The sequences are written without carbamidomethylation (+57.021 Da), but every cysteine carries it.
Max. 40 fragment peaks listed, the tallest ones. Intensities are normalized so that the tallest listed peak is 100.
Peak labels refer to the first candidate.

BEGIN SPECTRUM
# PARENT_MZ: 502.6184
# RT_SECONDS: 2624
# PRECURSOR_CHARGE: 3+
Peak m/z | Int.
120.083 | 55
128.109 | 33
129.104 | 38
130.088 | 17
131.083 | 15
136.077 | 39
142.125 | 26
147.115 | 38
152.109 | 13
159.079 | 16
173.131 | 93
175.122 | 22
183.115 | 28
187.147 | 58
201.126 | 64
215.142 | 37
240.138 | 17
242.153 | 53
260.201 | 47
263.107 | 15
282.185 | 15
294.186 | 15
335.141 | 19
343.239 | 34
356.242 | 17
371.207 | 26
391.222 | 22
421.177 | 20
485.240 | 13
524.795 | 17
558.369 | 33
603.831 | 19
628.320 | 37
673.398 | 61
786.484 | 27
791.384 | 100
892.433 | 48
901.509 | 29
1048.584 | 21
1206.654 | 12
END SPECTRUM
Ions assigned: imm. F at 120.08; y1-H2O at 129.10; y1-NH3 at 130.09; internal-SA-CO at 131.08; y1 at 147.12; internal-SA at 159.08; a2 at 173.13; b2-H2O at 183.12; b2 at 201.13; internal-FD at 263.11; b3-H2O at 282.19; y3 at 343.24; internal-SAFD at 421.18; y9²⁺ at 524.80; y5 at 558.37; y11²⁺ at 603.83; y6 at 673.40; y7 at 786.48; y8 at 901.51; y9 at 1048.58; y11 at 1206.65
Potential peptides: {"VTVSAFDIN[+0.9840]SKPVK": 0.99}
Mods: deamidation on N9; Molecular formula: C68H112N16O22; Precursor mass error: +13.0 ppm; Intensity explained: 51%; Bonds covered: 9 of 13; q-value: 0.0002; Species: Brochothrix thermosphacta

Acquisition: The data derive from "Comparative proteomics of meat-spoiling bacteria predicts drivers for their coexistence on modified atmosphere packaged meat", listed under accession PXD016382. Sample details: material: bacterial cells; medium: meat simulation medium; time: exponential growth phase. The protease here was trypsin. Tandem mass spectra were obtained on Q Exactive HF-X by means of HCD fragmentation.